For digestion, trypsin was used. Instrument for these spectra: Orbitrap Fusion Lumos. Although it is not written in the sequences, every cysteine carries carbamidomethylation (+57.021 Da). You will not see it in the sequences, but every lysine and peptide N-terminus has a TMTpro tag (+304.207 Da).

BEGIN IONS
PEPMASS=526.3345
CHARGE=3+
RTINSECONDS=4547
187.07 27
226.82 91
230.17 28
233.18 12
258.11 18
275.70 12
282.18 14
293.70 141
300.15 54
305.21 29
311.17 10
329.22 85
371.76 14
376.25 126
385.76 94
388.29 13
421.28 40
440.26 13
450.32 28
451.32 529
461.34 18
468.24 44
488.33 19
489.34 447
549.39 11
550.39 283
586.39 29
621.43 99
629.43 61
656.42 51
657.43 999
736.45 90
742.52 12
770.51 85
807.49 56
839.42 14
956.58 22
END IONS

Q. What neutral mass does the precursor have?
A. 1575.982 Da, from (m/z − 1.00728) × 3.

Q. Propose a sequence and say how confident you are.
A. ALPAIADAVK
Estimated confidence: firm, 99%
Could also be: none close

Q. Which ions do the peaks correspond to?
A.
657.43 → b4
451.32 → y1
489.34 → b2
550.39 → y2
376.25 → b1
621.43 → y3
736.45 → y4
770.51 → b5
629.43 → a4
807.49 → y5
300.15 → internal-IAD
468.24 → internal-PAIAD
305.21 → intact tag
586.39 → b3
187.07 → internal-AD
956.58 → b7
258.11 → internal-ADA
461.34 → a2
282.18 → internal-LPA
275.70 → y2++
742.52 → a5

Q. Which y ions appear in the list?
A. y1, y2, y3, y4 and y5.

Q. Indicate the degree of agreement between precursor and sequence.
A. The calculated m/z equals 526.3355; accordingly, the error equals -1.8 ppm.

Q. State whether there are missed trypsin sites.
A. Count: 0.